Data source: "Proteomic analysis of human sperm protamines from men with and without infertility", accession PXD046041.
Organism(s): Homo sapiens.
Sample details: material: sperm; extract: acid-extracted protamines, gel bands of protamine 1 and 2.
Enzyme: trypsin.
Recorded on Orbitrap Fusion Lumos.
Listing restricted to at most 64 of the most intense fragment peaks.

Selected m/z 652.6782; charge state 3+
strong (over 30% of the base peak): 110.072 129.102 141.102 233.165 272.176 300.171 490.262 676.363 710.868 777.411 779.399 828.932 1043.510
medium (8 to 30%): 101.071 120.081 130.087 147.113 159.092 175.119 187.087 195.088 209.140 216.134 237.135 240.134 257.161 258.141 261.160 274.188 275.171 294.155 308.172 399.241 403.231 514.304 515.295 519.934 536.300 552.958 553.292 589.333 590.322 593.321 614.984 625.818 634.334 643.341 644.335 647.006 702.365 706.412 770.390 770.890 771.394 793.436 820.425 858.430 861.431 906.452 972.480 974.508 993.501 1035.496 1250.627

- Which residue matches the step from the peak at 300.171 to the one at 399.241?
  The separation is 99.070, consistent with valine (V) at residue mass 99.068.

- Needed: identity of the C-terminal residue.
  Lysine (K).

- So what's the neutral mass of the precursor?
  It comes to 1955.013 Da, via (m/z − 1.00728) × 3.

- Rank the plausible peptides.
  {"LWVHGLSKEQ(+0.98)TSVSGAQK": 0.99}

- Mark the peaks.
  - b2, 300.171
- y15^2, 779.399
- y1-H2O, 129.102
- y5, 490.262
- a2, 272.176
- y14^2, 710.868
- y8, 777.411
- y7, 676.363
- y16^2, 828.932
- H immonium, 110.072
- y10, 1035.496
- y1, 147.113
- y15^3, 519.934
- y9, 906.452
- int(VH), 237.135
- y4, 403.231
- y6, 589.333
- y15-NH3^2 M+1, 771.394
- y16^3 M+1, 553.292
- y1-NH3, 130.087
- y2, 275.171
- int(SK), 216.134
- y15-NH3^2, 770.890
- b7, 793.436
- y12, 1250.627
- Q immonium, 101.071
- y16^3, 552.958
- b4, 536.300
- y15-H2O^2, 770.390
- int(HG), 195.088
- b6, 706.412
- W immonium, 159.092
- prec-NH3^3, 647.006
- y2-H2O, 257.161
- b5, 593.321
- b3, 399.241
- y12^2, 625.818
- y17^3, 614.984
- int(VH-CO), 209.140
- y16-NH3^2, 820.425
- int(VHG), 294.155
- int(HGL), 308.172